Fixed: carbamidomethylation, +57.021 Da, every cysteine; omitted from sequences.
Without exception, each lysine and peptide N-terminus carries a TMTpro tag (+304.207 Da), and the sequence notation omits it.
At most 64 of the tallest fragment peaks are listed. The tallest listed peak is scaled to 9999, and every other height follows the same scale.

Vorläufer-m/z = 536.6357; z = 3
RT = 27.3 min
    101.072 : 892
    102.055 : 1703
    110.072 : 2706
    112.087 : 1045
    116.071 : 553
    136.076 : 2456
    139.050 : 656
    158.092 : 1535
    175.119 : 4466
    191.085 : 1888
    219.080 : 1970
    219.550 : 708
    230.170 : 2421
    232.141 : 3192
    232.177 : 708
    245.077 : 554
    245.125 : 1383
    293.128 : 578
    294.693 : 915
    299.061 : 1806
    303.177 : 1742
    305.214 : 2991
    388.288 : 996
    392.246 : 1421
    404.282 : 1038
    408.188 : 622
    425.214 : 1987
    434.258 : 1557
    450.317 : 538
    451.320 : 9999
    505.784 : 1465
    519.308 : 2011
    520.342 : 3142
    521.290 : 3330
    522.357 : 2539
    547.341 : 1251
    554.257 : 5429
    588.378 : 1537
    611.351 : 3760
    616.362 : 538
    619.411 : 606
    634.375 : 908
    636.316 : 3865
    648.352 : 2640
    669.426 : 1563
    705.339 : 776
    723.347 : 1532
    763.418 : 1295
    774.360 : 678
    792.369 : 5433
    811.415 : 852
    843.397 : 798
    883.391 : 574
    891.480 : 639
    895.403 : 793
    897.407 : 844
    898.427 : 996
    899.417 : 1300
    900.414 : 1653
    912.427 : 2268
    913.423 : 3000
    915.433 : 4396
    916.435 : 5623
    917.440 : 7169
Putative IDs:
* EISEQEHK (very strong, 99%)
Formula: C57[13C]14H116N14[15N]4O23
Error: +2.5 ppm
Matched intensity: 21%
Cleavages seen: 7 of 7
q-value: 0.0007
Precursor neutral mass: 1606.885 Da
Annotated peaks: {"451.320": "y1", "305.214": "tag ion", "110.072": "imm(H)", "102.055": "imm(E)", "434.258": "b1", "588.378": "y2", "763.418": "b4", "547.341": "b2", "294.693": "y2++", "634.375": "b3", "101.072": "imm(Q)", "891.480": "b5", "616.362": "b3-H2O"}

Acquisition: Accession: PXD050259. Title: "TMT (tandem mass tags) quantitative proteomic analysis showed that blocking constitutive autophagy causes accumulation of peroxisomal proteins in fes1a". Sample species: Arabidopsis thaliana. Sample conditions: material: seedlings; medium: MS solid medium. The proteins were cleaved with trypsin. Fragment spectra were generated by HCD and measured on Q Exactive HF.